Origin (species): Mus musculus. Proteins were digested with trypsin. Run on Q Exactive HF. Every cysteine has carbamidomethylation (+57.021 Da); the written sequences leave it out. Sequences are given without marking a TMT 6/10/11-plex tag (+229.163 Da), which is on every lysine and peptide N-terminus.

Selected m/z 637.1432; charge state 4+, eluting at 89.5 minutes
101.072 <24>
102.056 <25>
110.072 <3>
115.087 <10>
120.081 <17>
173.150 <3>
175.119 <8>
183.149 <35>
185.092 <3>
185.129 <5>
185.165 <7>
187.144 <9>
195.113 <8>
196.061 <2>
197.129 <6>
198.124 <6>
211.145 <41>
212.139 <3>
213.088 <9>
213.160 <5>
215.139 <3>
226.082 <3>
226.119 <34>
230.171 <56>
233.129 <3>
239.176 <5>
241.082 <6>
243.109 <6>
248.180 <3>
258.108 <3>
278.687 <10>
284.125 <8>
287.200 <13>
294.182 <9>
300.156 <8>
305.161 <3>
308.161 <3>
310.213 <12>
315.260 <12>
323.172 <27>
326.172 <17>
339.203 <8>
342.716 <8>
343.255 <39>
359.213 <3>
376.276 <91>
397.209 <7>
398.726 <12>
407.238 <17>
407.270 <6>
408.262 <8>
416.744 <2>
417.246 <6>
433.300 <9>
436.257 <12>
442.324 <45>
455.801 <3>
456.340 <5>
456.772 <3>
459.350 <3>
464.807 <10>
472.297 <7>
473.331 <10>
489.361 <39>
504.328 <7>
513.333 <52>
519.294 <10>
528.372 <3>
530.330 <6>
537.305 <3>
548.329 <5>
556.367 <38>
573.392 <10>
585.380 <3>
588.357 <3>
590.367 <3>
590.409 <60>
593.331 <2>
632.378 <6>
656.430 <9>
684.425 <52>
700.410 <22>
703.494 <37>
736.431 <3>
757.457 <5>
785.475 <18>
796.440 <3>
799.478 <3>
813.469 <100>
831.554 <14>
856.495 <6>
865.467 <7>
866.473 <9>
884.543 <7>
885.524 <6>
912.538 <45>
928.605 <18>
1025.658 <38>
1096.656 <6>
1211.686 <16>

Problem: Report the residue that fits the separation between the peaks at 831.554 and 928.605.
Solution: That is a gap of 97.051, so it matches proline (P) (residue mass 97.053).

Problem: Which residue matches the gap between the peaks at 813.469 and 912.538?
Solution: A residue mass of 99.068, that of valine (V), matches the observed gap of 99.069.

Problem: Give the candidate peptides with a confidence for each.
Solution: LVNQEVLADPLVPPQLTIK
Estimated confidence: firm, 99%

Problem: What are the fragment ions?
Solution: 813.469: b5, 376.276: y1, 590.409: y3, 230.171: tag ion, 684.425: b4, 513.333: y7^2, 912.538: b6, 442.324: b2, 211.145: internal-PL, 343.255: b1, 489.361: y2, 556.367: b3, 1025.658: y7, 703.494: y4, 183.149: internal-PL-CO, 226.119: internal-PQ, 323.172: internal-PPQ, 102.056: immonium E, 101.072: immonium Q, 928.605: y6, 785.475: a5, 326.172: internal-DPL, 1211.686: b9, 831.554: y5, 436.257: internal-PPQL, 310.213: internal-PLV, 315.260: a1, 464.807: y6^2, 294.182: internal-VPP, 656.430: a4, 213.088: internal-DP, 187.144: internal-LT-CO, 195.113: internal-PP, 339.203: internal-PQL, 284.125: internal-ADP, 300.156: internal-LAD, 397.209: internal-LADP, 504.328: y7-H2O^2, 185.165: internal-VL-CO, 884.543: a6, 243.109: internal-NQ, 632.378: internal-PLVPPQ, 1096.656: b8, 197.129: internal-VP, 198.124: internal-PQ-CO, 407.270: y5-H2O^2, 213.160: internal-VL, 185.129: internal-LA, 537.305: internal-PPQLT, 796.440: b5-NH3, 455.801: y6-H2O^2, 215.139: internal-LT, 185.092: internal-DP-CO, 258.108: internal-QE, 528.372: a3

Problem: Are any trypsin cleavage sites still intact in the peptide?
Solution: The peptide contains none.

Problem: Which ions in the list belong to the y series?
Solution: y1, y2, y3, y4, y5, y6 and y7.

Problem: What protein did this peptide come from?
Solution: NADH-ubiquinone oxidoreductase 75 kDa subunit, mitochondrial (Ndufs1, Q91VD9), residues 674 to 692.